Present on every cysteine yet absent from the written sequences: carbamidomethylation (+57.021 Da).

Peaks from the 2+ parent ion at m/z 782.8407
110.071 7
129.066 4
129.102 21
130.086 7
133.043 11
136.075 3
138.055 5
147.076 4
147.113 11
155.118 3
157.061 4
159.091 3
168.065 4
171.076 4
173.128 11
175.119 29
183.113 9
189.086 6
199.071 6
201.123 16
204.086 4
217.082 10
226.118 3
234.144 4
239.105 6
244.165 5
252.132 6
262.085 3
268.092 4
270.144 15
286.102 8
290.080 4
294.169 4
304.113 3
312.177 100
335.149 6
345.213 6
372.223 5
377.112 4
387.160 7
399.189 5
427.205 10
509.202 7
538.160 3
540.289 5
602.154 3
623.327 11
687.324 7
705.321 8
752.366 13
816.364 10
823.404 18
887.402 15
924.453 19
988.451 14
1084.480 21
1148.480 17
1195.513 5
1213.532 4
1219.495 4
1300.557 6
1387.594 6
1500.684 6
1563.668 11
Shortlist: {"LSSECTAEM[Oxidation]IDHR": "99%"}
Elemental formula: C61H101N19O25S2
Calculated mass: 1563.6657 Da
Error: +0.7 ppm
Explained intensity: 71%
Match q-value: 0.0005
Precursor neutral mass: 1563.667 Da
Peak labels:
mz,ion
110.07,Imm-H
133.04,Imm-C(cam)
173.13,a2
175.12,y1
183.11,b2-H2O
189.09,int(SE-CO)
199.07,int(SE-H2O)
201.12,b2
217.08,int(SE)
262.09,int(CT)
270.14,b3-H2O
286.10,int(SSE-H2O)
290.08,int(EC)
294.17,y2-H2O
304.11,int(SSE)
312.18,y2
377.11,int(SEC)
399.19,b4-H2O
427.21,y3
540.29,y4
623.33,y5-CH4SO
687.32,y5
752.37,y6-CH4SO
816.36,y6
823.40,y7-CH4SO
887.40,y7
924.45,y8-CH4SO
988.45,y8
1084.48,y9-CH4SO
1148.48,y9
1213.53,y10-CH4SO
1300.56,y11-CH4SO
1387.59,y12-CH4SO

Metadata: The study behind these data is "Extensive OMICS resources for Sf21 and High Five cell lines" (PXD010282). Species in the dataset: Spodoptera frugiperda and Trichoplusia ni. Digestion was done with trypsin. Charge deconvolution was applied to those fragments whose charge was readable.